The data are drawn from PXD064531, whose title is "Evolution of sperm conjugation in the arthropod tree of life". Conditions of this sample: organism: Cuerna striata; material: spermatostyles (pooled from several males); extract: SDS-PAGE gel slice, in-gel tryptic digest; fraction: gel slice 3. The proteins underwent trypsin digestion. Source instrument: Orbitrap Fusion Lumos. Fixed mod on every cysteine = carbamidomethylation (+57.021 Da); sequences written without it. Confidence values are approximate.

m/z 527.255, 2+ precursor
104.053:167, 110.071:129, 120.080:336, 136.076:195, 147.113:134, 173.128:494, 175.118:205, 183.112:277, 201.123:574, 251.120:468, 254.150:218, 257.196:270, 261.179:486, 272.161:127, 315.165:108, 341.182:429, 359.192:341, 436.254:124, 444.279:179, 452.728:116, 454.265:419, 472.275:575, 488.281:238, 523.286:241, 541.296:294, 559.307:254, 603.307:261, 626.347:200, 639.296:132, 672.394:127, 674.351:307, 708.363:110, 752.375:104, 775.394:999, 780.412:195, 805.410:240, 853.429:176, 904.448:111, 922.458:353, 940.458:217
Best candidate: MFTADEALR (confidence 99%)
PTMs: none; Molecular formula: C45H72N12O15S; Theoretical neutral mass: 1052.4961 Da; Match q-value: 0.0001
Annotation: y7 = 775.394; a2 = 251.120; y8 = 922.458; imm. F = 120.080; y6 = 674.351; y5 = 603.307; y4 = 488.281; y1 = 175.118; imm. M = 104.053; y8-H2O^2+ = 452.728; y8-H2O = 904.448